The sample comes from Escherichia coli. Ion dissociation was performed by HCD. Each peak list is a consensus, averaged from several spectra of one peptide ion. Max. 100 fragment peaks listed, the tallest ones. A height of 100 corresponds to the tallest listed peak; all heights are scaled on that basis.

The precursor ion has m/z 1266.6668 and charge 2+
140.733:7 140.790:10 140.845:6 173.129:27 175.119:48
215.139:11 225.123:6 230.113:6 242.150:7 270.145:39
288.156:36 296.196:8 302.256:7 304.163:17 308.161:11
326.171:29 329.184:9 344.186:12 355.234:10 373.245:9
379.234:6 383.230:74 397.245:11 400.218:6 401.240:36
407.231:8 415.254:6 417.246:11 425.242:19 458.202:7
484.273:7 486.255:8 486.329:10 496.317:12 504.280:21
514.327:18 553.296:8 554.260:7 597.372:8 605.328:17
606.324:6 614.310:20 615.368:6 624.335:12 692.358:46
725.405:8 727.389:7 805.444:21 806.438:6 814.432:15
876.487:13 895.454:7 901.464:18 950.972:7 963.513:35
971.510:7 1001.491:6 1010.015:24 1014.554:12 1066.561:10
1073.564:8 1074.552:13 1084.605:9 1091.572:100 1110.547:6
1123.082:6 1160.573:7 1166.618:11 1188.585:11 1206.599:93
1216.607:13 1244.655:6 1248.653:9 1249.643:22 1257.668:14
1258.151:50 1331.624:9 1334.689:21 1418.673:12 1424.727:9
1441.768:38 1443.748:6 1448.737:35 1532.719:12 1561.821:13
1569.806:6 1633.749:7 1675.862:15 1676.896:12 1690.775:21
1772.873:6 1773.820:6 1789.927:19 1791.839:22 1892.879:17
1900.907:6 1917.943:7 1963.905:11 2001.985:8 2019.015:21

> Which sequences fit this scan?
SLSLITQNNINKN(deam)QSALSTSIER, probability 99%

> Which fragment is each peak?
y1 +R 175.119; y2 +E 304.163; y3 +I 417.246; y4 +S 504.280; y5 +T 605.328; y6 +S 692.358; y7 +L 805.444; y8 +A 876.487; y9 +S 963.513; y10 +Q 1091.572; y11 +N(deam) 1206.599; y12 +K 1334.689; y13 +N 1448.737; y14 +I 1561.821; y15 +N 1675.862; y16 +N 1789.927; y16++ 895.454; y17 +Q 1917.943; y18 +T 2019.015; y18++ 1010.015; y19++ +I 1066.561; y20++ +L 1123.082; y21++ +S 1166.618; b3 +SLS 288.156; b4 +L 401.240; b5 +I 514.327; b6 +T 615.368; b9 +QNN 971.510; b10 +I 1084.605; b13 +NKN(deam) 1441.768; b14 +Q 1569.806; y3-NH3 400.218; y10-H2O 1073.564; y10-NH3 1074.552; y11-H2O 1188.585; y16-NH3 1772.873; y17-NH3++ 950.972; y18-NH3 2001.985; y18-NH3++ 1001.491; b3-H2O 270.145; b4-H2O 383.230; b5-H2O 496.317; b6-H2O 597.372; b13-NH3 1424.727; a2 173.129; a4 373.245; a5 486.329; parent-H2O++ 1257.668; parent-NH3++ 1258.151; internal IT 215.139; internal TQ 230.113; internal SLIT 415.254; internal TQNN 458.202; y5 M+1 606.324; y7 M+1 806.438